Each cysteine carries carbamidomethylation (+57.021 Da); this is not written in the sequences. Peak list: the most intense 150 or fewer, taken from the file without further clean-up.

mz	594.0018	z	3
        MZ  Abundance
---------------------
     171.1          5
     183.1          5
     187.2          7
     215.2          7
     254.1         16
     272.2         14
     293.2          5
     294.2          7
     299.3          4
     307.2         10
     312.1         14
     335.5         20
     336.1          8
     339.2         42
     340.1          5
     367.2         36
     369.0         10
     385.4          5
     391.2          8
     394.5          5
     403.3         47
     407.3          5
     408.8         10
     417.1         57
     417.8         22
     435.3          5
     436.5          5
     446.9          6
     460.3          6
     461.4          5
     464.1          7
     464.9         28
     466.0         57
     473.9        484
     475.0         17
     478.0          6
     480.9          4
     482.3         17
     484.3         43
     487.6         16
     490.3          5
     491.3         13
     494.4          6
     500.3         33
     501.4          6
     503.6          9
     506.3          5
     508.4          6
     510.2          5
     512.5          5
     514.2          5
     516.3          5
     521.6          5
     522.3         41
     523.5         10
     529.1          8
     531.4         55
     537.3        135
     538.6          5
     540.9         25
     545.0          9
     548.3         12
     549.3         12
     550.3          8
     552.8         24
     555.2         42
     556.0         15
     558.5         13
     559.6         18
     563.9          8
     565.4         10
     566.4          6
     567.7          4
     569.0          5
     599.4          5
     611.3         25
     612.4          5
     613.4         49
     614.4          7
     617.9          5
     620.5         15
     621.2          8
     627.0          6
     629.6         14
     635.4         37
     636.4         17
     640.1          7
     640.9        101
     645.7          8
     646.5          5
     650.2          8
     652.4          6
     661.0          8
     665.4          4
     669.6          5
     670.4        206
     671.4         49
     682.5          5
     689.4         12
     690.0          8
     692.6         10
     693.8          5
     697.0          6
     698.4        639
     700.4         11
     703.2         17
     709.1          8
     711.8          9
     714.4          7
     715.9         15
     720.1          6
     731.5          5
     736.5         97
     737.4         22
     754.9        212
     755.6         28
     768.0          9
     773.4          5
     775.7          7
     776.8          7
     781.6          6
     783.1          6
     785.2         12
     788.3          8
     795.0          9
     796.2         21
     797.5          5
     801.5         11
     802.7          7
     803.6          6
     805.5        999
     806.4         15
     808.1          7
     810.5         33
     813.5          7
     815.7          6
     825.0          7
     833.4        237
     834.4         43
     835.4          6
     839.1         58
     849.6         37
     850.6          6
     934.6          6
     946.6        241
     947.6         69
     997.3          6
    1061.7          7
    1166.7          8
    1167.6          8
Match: SRDAKLVLLNM[Oxidation]PGPPR
Est. probability: 0.90
Other candidates: none found
Modified residues: oxidation on M11; Chemical formula: C77H134N24O22S; Calculated mass: 1778.9825 Da; Matched intensity: 9%; Bond coverage: 3 of 15; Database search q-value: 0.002; Neutral mass: 1778.984 Da; Residues whose order the peaks leave open: S1-L6, V7-N10, M11-P14, P15-R16
Explained peaks:
670.4	y6
555.2	y10^2
754.9	b14^2

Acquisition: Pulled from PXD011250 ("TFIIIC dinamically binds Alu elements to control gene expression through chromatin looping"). Taxon: Homo sapiens. The sample: extract: chromatin immunoprecipitation, on-bead tryptic digest. Enzymatic digestion was performed using trypsin. The spectra come from LTQ Orbitrap Velos, and fragmentation was by CID. Fragment m/z values are accurate only to about 0.5.